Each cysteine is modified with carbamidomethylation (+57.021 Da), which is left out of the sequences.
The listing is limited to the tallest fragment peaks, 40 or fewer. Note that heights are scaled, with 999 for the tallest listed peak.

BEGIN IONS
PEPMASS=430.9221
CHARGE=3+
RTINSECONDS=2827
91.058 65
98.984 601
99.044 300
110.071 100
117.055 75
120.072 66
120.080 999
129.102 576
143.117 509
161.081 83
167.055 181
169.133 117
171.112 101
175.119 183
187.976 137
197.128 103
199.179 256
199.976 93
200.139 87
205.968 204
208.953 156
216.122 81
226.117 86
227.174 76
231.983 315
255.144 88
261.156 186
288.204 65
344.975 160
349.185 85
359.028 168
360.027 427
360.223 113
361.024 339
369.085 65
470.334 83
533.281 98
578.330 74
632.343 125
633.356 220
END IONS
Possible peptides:
1) GIAKPVFFAVNK (confidence 0.90)
Modifications: none
Chemical formula: C63H99N15O14
Precursor error: -4.0 ppm
Explained intensity: 33%
Bond coverage: 4 of 11
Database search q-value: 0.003
Neutral mass: 1289.744 Da
Peak labels: F immonium (120.080), y1-H2O (129.102), a2 (143.117), b2 (171.112), y2 (261.156), y3 (360.223), y5 (578.330)

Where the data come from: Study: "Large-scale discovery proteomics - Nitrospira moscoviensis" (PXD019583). Species of origin: Nitrospira moscoviensis. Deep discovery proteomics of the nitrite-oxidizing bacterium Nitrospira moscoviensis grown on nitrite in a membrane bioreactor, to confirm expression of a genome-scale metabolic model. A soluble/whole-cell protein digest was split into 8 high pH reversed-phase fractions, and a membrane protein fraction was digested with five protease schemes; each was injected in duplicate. Recorded for this sample: run type: fraction series; strain: M-1; genome: NZ_CP011801.1; material: cells; medium: NOB mineral salts medium with nitrite; setting: membrane bioreactor, steady state; extract: soluble protein fraction, high pH reversed-phase fractionated; fraction: high pH fraction 8. Digestion was done with trypsin. Spectra from Q Exactive.